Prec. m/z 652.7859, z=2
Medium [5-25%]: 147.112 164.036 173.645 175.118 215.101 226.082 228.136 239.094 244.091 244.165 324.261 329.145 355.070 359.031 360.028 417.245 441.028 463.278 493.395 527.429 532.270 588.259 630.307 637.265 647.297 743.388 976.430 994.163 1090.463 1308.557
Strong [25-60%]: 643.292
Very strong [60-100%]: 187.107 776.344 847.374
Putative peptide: DVNEAEDDLER (confidence 0.99)
Formula: C51H81N15O25
Calculated monoisotopic mass: 1303.5528 Da
Intensity explained: 59%
Bond coverage: 8 of 10
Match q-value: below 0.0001
Protein: Uncharacterized protein (Bd2726, Q6MJP4)
Observed mass: 1303.557 Da
Residues the ladder does not order: D1-V2, L9-E10
Fragment assignments:
y7 847.374
a2 187.107
y6 776.344
y9 1090.463
y3 417.245
int(NE-H2O) 226.082
int(NE) 244.091
y4 532.270
y5 647.297
b2 215.101
y8 976.430
b3 329.145
y1 175.118

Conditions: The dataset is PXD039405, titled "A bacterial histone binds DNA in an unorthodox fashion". Recorded for this sample: organism: Bdellovibrio bacteriovorus; material: cells; extract: whole cell extract; method: Q Exactive, HCD, 120 min gradient. The digesting enzyme was trypsin. Ion dissociation was performed by HCD.